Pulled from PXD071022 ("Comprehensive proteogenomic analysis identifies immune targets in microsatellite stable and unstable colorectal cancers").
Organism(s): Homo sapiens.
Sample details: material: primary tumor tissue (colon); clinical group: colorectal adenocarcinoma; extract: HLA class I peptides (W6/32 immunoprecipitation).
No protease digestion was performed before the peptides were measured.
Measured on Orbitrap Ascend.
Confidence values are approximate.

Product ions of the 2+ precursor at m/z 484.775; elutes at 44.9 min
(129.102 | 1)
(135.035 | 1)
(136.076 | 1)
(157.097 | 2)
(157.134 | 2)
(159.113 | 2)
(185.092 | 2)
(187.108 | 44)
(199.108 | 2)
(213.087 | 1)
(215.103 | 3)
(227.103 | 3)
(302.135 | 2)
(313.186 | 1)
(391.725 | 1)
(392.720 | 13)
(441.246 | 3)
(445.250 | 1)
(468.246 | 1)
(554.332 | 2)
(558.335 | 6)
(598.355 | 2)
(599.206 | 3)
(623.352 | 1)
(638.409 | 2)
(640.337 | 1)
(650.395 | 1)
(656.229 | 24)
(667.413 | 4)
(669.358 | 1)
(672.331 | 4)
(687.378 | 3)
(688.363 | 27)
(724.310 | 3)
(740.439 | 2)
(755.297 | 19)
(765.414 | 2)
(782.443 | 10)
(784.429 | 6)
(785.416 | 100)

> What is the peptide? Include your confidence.
SPKQILDPA
Assignment confidence: 0.99

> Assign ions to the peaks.
187.108 is y2, 782.443 is b7, 667.413 is b6, 441.246 is b4, 302.135 is y3, 765.414 is b7-NH3, 185.092 is b2, 554.332 is b5, 157.097 is a2, 313.186 is b3, 650.395 is b6-NH3, 391.725 is b7²⁺

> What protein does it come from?
Proliferation marker protein Ki-67 (MKI67, P46013), residues 1071 to 1079.

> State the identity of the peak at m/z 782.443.
m/z 782.443 is assigned as b7, that is, the first 7 residues (SPKQILD), charge 1+.

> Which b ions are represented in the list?
b2, b3, b4, b5, b6 and b7.